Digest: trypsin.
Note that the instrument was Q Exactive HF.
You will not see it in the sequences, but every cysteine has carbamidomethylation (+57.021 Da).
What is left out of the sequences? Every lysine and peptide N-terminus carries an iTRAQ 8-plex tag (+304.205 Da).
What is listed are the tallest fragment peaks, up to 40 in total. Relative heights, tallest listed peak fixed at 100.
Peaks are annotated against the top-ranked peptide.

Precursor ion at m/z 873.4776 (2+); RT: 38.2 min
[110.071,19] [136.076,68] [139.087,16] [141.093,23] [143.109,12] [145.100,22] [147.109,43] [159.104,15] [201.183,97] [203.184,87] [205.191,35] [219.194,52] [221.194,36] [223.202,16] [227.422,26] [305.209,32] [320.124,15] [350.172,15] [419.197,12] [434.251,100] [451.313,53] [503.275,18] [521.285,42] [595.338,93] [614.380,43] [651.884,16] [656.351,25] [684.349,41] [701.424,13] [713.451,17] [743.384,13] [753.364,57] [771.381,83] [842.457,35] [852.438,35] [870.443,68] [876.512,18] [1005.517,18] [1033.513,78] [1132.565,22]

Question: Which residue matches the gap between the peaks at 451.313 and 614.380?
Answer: Gap of 163.067 observed, consistent with residue mass 163.063 for tyrosine (Y).

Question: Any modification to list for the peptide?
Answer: No.

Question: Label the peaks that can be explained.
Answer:
y1 +K	451.31
y2 +Y	614.38
y3 +V	713.45
y4 +Y	876.51
b1 +E	434.25
b2 +S	521.29
b3 +Y	684.35
b4 +S	771.38
b5 +V	870.44
b6 +Y	1033.51
b2-H2O	503.28
b4-H2O	753.36
b5-H2O	852.44
a3	656.35
a4	743.38
a5	842.46
a6	1005.52
int(YSV)	350.17
imm(Y)	136.08

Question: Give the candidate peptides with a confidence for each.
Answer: {"ESYSVYVYK": "99%"}

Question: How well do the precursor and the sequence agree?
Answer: Calculated m/z 873.4821 implies an error of -5.2 ppm.

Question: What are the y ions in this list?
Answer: y1, y2, y3 and y4.